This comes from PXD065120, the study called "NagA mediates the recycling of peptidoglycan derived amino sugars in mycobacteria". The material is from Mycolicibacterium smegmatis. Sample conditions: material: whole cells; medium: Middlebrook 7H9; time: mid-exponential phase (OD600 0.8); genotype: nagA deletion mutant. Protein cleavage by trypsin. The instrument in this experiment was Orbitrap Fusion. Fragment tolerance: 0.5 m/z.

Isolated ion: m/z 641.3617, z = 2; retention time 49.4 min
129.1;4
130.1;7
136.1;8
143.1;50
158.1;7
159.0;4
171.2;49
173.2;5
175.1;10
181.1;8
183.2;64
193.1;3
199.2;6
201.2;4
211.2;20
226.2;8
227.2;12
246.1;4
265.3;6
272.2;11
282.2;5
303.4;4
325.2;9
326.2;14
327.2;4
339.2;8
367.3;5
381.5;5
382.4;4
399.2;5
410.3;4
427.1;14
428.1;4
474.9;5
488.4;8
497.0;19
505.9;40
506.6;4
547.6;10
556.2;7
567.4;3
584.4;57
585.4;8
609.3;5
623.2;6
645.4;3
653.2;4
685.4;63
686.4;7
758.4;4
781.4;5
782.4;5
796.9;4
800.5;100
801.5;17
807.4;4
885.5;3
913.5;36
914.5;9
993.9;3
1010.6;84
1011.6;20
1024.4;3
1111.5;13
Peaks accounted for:
y1 +R 175.1
y2 +A 246.1
y5 +PLQ 584.4
y6 +T 685.4
y7 +D 800.5
y8 +I 913.5
y9 +P 1010.6
y9++ 505.9
y10 +T 1111.5
b2 +AV 171.2
b3 +T 272.2
y1-NH3 158.1
y5-NH3 567.4
y7-H2O 782.4
y9-H2O++ 497.0
y10-H2O++ 547.6
a2 143.1
y5 M+1 585.4
y6 M+1 686.4
y7 M+1 801.5
y8 M+1 914.5
y9 M+1 1011.6
Best candidate: AVTPIDTPLQAR (99%)
Modifications: none | Explained intensity: 67% | Bond coverage: 8 of 11 | Residues the ladder does not order: A1-V2, P8-Q10